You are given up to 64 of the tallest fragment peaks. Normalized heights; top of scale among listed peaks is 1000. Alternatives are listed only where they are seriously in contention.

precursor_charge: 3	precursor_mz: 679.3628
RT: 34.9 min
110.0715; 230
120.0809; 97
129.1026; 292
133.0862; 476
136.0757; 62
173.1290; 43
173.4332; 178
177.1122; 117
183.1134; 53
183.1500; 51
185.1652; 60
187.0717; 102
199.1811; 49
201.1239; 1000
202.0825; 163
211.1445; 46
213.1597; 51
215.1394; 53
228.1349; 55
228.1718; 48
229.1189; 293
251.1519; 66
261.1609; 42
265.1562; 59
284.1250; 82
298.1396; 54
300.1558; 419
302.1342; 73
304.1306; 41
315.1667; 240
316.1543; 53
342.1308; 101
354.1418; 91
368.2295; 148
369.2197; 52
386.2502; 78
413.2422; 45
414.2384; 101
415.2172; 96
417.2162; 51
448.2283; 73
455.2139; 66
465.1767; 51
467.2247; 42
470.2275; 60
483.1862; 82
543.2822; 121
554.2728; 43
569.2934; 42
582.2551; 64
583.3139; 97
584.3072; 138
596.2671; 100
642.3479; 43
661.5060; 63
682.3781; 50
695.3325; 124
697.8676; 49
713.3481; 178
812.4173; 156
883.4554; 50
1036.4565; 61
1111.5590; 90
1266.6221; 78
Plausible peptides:
* DLSNLVKPEDIVESEHLV, fairly high
Molecular formula: C89H146N22O32; Theoretical neutral mass: 2035.0474 Da; Error: +9.4 ppm; Matched intensity: 49%; Backbone bonds with an ion: 10 of 17; Residues the ladder does not order: D1-L2, N4-L5, P8-D10, S14-E15, H16-V18
Assignments: [(110.07, "imm H"), (201.12, "a2"), (213.16, "y2-H2O"), (229.12, "b2"), (298.14, "b3-H2O"), (315.17, "LSN internal"), (316.15, "b3"), (342.13, "PED internal"), (354.14, "SEH internal"), (368.23, "y3"), (414.24, "SNLV internal"), (455.21, "PEDI internal"), (467.22, "SEHL internal"), (470.23, "KPED internal"), (483.19, "ESEH internal"), (543.28, "b5"), (584.31, "y5"), (642.35, "b6"), (695.33, "y6-H2O"), (697.87, "y12++"), (713.35, "y6"), (812.42, "y7"), (1111.56, "b10"), (1266.62, "y11")]

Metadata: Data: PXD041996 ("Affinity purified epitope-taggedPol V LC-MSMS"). Species sampled: Arabidopsis thaliana. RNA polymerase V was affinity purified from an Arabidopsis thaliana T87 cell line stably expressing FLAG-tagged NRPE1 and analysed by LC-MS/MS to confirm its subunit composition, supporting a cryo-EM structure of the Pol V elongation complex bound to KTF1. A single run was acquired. The sample: strain: T87 cell line; material: cultured cells; genotype: stably expressing 3xFLAG-10xHis-NRPE1 and GFP; extract: anti-FLAG affinity purified Pol V complex; medium: JPL3 medium. Digestion protease: trypsin. Fragment spectra were generated by HCD and measured on Q Exactive.